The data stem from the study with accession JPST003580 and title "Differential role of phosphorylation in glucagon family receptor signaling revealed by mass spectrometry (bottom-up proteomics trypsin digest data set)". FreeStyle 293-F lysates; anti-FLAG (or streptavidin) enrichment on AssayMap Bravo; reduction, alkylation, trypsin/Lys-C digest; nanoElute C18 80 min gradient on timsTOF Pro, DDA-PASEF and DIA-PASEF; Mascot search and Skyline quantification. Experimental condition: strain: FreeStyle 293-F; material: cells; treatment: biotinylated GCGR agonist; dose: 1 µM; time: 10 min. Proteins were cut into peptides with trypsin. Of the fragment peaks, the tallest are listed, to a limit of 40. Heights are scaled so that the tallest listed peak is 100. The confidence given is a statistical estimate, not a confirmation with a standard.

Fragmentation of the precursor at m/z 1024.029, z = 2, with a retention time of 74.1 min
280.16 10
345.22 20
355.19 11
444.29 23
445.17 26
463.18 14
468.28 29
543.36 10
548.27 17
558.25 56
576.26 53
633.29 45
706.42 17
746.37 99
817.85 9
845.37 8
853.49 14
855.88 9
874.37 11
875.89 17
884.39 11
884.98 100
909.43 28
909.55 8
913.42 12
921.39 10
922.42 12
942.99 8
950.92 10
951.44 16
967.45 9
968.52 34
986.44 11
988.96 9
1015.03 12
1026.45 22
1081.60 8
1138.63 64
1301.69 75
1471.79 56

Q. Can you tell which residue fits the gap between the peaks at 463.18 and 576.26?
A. The peaks are 113.08 apart, matching leucine or isoleucine (L/I) with residue mass 113.08.

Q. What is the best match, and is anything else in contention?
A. YDPSIGIYGLDFYVVLGR
How sure: 0.99

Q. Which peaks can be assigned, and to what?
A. 345.22: y3 | 444.29: y4 | 445.17: b4-18 | 463.18: b4 | 468.28: int. PSIGI | 543.36: y5 | 548.27: a5 | 558.25: b5-18 | 576.26: b5 | 633.29: b6 | 706.42: y6 | 746.37: b7 | 853.49: y7 | 884.98: y16(2+) | 909.43: b8 | 968.52: y8 | 1015.03: p-18(2+) | 1081.60: y9 | 1138.63: y10 | 1301.69: y11 | 1471.79: y13

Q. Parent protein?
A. Large ribosomal subunit protein uL5 (RPL11, P62913), residues 119 to 136.

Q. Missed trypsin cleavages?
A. It has none.

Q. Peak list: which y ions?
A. y3, y4, y5, y6, y7, y8, y9, y10, y11, y13 and y16.

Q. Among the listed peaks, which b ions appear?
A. b4, b5, b6, b7 and b8.